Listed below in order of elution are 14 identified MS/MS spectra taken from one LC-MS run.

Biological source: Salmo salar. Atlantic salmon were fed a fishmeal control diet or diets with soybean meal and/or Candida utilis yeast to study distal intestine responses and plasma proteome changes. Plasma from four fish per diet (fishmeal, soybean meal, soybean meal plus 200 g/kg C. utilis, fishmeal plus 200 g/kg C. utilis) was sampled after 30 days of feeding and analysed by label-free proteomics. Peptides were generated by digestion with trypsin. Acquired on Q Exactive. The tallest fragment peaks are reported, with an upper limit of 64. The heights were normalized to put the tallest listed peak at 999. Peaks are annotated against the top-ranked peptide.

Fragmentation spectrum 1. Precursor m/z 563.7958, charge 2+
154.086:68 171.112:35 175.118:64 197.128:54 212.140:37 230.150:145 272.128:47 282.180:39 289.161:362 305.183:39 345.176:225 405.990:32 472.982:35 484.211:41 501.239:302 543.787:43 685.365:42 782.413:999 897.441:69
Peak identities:
  175.118 y1
  289.161 y2
  501.239 y4
  685.365 y6
  782.413 y7
  897.441 y8
  230.150 b2
  345.176 b3
  484.211 y4-NH3
  212.140 b2-H2O
  282.180 internal PAI
Matches:
* TKDPAIPDNR (firm, 99%)

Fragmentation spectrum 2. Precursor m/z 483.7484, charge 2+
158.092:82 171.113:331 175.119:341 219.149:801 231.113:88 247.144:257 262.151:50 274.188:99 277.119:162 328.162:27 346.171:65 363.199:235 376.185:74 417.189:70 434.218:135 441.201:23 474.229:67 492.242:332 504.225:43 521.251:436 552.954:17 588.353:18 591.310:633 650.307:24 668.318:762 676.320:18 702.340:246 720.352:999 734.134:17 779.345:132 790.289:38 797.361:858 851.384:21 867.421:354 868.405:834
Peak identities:
  175.119 y1
  262.151 y2
  363.199 y3
  492.242 y4
  591.310 y5
  720.352 y6
  867.421 y7
  434.218 y7++
  247.144 b2
  376.185 b3
  158.092 y1-NH3
  346.171 y3-NH3
  474.229 y4-H2O
  702.340 y6-H2O
  219.149 a2
  277.119 internal FE
Matches:
* VFEVETSR (firm, 99%)
Further peaks fit a co-eluting peptide: VAEFSC(+57.02)VR, 2+, precursor 484.24. Ions: b2 171.113, y2 274.188, y4 521.251, y5 668.318, y6 797.361, y7 868.405

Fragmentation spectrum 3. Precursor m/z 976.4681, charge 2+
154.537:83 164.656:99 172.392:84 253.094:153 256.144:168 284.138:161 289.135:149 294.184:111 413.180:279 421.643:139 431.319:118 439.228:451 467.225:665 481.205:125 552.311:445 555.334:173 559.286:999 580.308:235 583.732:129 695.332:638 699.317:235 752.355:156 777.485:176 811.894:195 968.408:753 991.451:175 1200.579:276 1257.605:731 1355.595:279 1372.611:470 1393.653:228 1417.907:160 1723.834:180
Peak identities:
  559.286 y4
  1200.579 y10
  1257.605 y11
  1372.611 y12
  811.894 y14++
  467.225 b4
  580.308 b5
  695.332 b6
  752.355 b7
  1393.653 b13
  1355.595 y12-NH3
  439.228 a4
  552.311 a5
  253.094 internal DH
  256.144 internal PW-CO
  284.138 internal PW
  289.135 internal C(+57.02)K
  413.180 internal PWE
  481.205 internal DHLD
Matches:
* TLDHLDGPAGQC(+57.02)KPWEK (good, 90%)

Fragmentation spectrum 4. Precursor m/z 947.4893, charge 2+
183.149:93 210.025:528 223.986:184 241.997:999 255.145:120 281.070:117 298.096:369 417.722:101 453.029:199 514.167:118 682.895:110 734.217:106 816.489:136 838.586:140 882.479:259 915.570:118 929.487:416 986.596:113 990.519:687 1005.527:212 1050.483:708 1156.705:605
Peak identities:
  816.489 y7
  915.570 y8
  986.596 y9
  1156.705 y11
  298.096 b2
  514.167 b4
Matches:
* C(+57.02)HTDSHGIAVITINTVR (good, 90%)

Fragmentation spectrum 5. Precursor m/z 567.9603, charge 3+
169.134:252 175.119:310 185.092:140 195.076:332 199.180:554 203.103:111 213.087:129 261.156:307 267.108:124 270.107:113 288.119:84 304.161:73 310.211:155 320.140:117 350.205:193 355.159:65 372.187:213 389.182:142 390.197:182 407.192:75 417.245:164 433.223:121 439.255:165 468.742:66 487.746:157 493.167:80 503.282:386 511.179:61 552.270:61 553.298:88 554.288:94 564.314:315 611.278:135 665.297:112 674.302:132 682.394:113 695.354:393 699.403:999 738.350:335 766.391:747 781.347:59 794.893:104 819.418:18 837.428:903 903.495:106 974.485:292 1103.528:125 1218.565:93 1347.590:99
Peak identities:
  175.119 y1
  304.161 y2
  417.245 y3
  564.314 y4
  695.354 y5
  766.391 y6
  837.428 y7
  974.485 y8
  487.746 y8++
  1103.528 y9
  552.270 y9++
  1218.565 y10
  1347.590 y11
  674.302 y11++
  738.350 y12++
  794.893 y13++
  433.223 b7++
  468.742 b8++
  819.418 y7-H2O
  665.297 y11-H2O++
  169.134 b3-H2O++
  199.180 a2
  267.108 internal EH
  511.179 internal EDEH
Matches:
* LLKEDEHAAMFLER (firm, 99%)
Further peaks fit a co-eluting peptide: ETGFPVIENK, 2+, precursor 567.30. Ions: y2 261.156, b3 288.119, y3 390.197, y4 503.282, y6 699.403, y8 903.495

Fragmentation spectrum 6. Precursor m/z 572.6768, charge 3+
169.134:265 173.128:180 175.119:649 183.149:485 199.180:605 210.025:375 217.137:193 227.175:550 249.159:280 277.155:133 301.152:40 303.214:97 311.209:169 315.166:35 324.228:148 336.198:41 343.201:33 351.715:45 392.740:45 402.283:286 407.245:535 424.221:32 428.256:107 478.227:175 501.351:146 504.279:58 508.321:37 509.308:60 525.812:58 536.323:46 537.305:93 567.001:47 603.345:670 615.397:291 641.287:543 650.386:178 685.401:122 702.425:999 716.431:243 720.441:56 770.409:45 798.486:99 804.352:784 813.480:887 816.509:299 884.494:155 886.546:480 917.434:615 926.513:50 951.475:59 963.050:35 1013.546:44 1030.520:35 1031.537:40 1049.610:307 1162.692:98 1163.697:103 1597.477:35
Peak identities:
  175.119 y1
  303.214 y2
  402.283 y3
  501.351 y4
  615.397 y5
  702.425 y6
  351.715 y6++
  886.546 y8
  1049.610 y9
  1162.692 y10
  685.401 y6-NH3
  343.201 y6-NH3++
  798.486 y7-NH3
  424.221 b4-NH3
  536.323 b5-H2O
  537.305 b5-NH3
  650.386 b6-NH3
  884.494 b8-NH3
  567.001 precursor-NH3+++
  301.152 internal SNV
  315.166 internal LSN
  324.228 internal PIL
  1163.697 y10 13C
Matches:
* QSKPILYALSNVVKR (firm, 99%)

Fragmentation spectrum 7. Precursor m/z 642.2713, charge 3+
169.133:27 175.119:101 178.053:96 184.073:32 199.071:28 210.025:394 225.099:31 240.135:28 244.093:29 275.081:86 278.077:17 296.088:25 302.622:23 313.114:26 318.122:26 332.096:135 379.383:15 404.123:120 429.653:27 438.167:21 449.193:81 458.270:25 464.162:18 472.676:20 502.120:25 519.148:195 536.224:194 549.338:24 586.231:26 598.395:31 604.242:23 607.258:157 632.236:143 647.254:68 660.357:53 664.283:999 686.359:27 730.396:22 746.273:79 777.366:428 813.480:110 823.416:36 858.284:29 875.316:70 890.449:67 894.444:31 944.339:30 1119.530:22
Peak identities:
  175.119 y1
  449.193 y3
  225.099 y3++
  536.224 y4
  607.258 y5
  664.283 y6
  777.366 y7
  890.449 y8
  275.081 b2
  404.123 b3
  519.148 b4
  632.236 b5
  746.273 b6
  875.316 b7
  318.122 y2-NH3
  647.254 y6-NH3
  502.120 b4-NH3
  858.284 b7-NH3
  604.242 a5
  244.093 internal NE
Matches:
* NC(+57.02)EDINEC(+57.02)LLGASNC(+57.02)R (firm, 99%)

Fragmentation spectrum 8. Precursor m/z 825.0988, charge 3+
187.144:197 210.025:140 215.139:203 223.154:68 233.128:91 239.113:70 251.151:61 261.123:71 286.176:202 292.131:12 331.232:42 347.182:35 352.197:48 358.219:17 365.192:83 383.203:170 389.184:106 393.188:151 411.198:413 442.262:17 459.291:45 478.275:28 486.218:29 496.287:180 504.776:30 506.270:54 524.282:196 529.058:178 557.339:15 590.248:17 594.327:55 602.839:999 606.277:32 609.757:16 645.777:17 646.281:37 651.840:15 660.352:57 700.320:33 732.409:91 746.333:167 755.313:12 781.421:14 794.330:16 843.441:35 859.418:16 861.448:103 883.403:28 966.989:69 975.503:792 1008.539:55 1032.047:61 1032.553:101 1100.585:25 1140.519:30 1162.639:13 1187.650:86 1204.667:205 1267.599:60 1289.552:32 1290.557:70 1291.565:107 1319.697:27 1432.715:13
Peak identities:
  1008.539 y8
  504.776 y8++
  1204.667 y10
  602.839 y10++
  1319.697 y11
  660.352 y11++
  781.421 y13++
  975.503 y16++
  1032.047 y17++
  1100.585 y18++
  411.198 b4
  524.282 b5
  1187.650 y10-NH3
  594.327 y10-NH3++
  651.840 y11-NH3++
  966.989 y16-NH3++
  393.188 b4-H2O
  506.270 b5-H2O
  383.203 a4
  496.287 a5
  223.154 internal HI-CO
  233.128 internal PY-CO
  239.113 internal TH
  251.151 internal HI
  261.123 internal PY
  292.131 internal YQ
  352.197 internal THI
  389.184 internal PYQ
  486.218 internal QLED
  746.333 internal PYQLED
  1032.553 y17++ 13C
Matches:
* ATTHIPYQLEDPVAC(+57.02)LHVRPR (good, 90%)

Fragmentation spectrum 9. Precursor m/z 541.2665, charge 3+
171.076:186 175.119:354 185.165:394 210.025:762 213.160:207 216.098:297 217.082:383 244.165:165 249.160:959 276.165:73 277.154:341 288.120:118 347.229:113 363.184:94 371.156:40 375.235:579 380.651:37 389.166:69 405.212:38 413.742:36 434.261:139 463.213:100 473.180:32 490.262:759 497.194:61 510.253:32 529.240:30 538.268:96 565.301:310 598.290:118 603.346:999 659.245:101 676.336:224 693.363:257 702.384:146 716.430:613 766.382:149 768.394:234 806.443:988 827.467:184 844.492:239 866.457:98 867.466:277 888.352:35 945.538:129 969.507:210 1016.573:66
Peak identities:
  175.119 y1
  276.165 y2
  375.235 y3
  490.262 y4
  603.346 y5
  716.430 y6
  844.492 y7
  945.538 y8
  1016.573 y9
  217.082 b2
  288.120 b3
  389.166 b4
  827.467 y7-NH3
  413.742 y7-H2O++
  371.156 b4-H2O
  659.245 b7-H2O
  888.352 b9-H2O
Matches:
* TDATGC(+57.02)ATQIIDVTR (firm, 99%)

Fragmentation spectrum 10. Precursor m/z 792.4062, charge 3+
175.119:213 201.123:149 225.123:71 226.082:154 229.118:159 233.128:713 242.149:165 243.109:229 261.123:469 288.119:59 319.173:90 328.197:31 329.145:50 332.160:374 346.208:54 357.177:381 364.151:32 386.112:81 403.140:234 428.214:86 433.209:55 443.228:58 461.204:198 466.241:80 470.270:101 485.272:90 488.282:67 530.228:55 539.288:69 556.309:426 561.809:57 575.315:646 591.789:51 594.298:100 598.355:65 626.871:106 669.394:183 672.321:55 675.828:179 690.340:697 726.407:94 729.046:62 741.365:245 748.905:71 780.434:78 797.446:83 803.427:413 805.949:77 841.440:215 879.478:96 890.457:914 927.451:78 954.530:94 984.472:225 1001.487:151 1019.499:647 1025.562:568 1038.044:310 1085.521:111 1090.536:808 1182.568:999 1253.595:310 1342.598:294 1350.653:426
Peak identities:
  175.119 y1
  488.282 y4
  575.315 y5
  690.340 y6
  803.427 y7
  890.457 y8
  1019.499 y9
  1090.536 y10
  1253.595 y11
  1350.653 y12
  675.828 y12++
  229.118 b2
  357.177 b3
  598.355 b5
  726.407 b6
  841.440 b7
  954.530 b8
  1025.562 b9
  561.809 b10++
  470.270 y4-H2O
  1001.487 y9-H2O
  201.123 a2
  233.128 internal PY-CO
  242.149 internal QL
  261.123 internal PY
  288.119 internal AES
  332.160 internal APY
  364.151 internal YAE
  428.214 internal QDLA
  461.204 internal PYAE
  485.272 internal LKQD
Matches:
* VEQLKQDLAPYAESLDSEALR (firm, 99%)

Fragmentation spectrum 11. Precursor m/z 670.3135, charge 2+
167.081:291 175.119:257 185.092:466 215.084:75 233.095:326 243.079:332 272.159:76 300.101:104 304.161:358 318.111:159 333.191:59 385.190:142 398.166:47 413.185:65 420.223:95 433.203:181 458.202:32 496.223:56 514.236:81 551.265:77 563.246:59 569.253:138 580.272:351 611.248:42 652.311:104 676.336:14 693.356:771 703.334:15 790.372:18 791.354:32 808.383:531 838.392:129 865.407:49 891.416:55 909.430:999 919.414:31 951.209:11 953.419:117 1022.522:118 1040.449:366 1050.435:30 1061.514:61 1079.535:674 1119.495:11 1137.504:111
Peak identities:
  175.119 y1
  304.161 y2
  433.203 y3
  580.272 y4
  693.356 y5
  808.383 y6
  909.430 y7
  1022.522 y8
  1079.535 y9
  318.111 b3
  563.246 y4-NH3
  676.336 y5-NH3
  790.372 y6-H2O
  791.354 y6-NH3
  891.416 y7-H2O
  243.079 b2-H2O
  300.101 b3-H2O
  413.185 b4-H2O
  514.236 b5-H2O
  233.095 a2
  272.159 internal GLT
Matches:
* EMGLTDLFEER (firm, 99%)

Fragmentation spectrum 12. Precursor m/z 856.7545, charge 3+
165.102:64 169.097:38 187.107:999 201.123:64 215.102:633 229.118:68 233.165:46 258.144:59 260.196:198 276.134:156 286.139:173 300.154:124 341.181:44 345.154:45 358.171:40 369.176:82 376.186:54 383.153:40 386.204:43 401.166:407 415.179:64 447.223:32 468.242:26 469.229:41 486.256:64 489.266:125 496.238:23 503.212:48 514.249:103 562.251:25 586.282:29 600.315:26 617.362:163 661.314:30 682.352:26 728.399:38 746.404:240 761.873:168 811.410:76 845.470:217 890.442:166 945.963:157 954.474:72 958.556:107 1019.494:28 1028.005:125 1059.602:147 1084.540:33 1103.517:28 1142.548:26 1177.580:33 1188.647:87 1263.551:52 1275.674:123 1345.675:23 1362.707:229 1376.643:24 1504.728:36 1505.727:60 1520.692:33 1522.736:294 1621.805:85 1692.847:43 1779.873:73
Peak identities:
  260.196 y2
  489.266 y4
  617.362 y5
  746.404 y6
  845.470 y7
  958.556 y8
  1059.602 y9
  1188.647 y10
  1275.674 y11
  1362.707 y12
  1522.736 y13
  761.873 y13++
  1621.805 y14
  811.410 y14++
  1692.847 y15
  1779.873 y16
  890.442 y16++
  954.474 y17++
  1028.005 y18++
  1084.540 y19++
  1177.580 y21++
  215.102 b2
  286.139 b3
  401.166 b4
  514.249 b5
  661.314 b6
  728.399 y6-H2O
  1345.675 y12-NH3
  1504.728 y13-H2O
  945.963 y17-NH3++
  1019.494 y18-NH3++
  383.153 b4-H2O
  496.238 b5-H2O
  187.107 a2
  258.144 a3
  486.256 a5
  201.123 internal DL-CO
  229.118 internal DL
  276.134 internal FQ
  300.154 internal ADL
  358.171 internal KND
  376.186 internal DLF
  386.204 internal QSAV
  447.223 internal ADLF
  1505.727 y13-H2O 13C
Matches:
* DVADLFQSAVC(+57.02)SSETLVEKNDLK (firm, 99%)

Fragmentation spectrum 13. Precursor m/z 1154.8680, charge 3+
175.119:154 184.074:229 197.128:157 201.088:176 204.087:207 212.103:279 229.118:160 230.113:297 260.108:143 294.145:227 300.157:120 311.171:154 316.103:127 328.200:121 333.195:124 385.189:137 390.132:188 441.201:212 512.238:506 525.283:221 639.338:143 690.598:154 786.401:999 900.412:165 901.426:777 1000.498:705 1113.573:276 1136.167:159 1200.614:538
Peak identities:
  175.119 y1
  525.283 y4
  639.338 y5
  786.401 y6
  901.426 y7
  1000.498 y8
  1113.573 y9
  1200.614 y10
  230.113 b2
  385.189 y6-NH3++
  212.103 b2-H2O
  311.171 b3-H2O
  441.201 b4-NH3
  512.238 b5-NH3
  201.088 internal EA
  229.118 internal VE
  300.157 internal VEA
Matches:
* QTVEAM(+15.99)QTILDDLTM(+15.99)DDYFSIVDFNHNVR (good, 90%)

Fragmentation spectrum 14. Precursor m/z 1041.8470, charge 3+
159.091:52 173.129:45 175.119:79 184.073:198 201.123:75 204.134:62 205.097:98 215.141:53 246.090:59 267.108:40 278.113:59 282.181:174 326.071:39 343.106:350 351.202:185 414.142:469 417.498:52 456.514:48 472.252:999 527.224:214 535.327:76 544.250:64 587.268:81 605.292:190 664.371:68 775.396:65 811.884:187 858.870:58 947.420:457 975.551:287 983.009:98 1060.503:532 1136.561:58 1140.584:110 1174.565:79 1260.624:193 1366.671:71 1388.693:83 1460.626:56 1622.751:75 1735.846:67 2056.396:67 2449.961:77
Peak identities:
  175.119 y1
  472.252 y4
  587.268 y5
  947.420 y8
  1060.503 y9
  1260.624 y11
  1388.693 y12
  201.123 b2
  1622.751 b14
  811.884 b14++
  1735.846 b15
  282.181 b3-H2O
  1366.671 b24-NH3++
  173.129 a2
Matches:
* VTVFQTNAHYAENFIQSIISC(+57.02)IDPAER (good, 90%)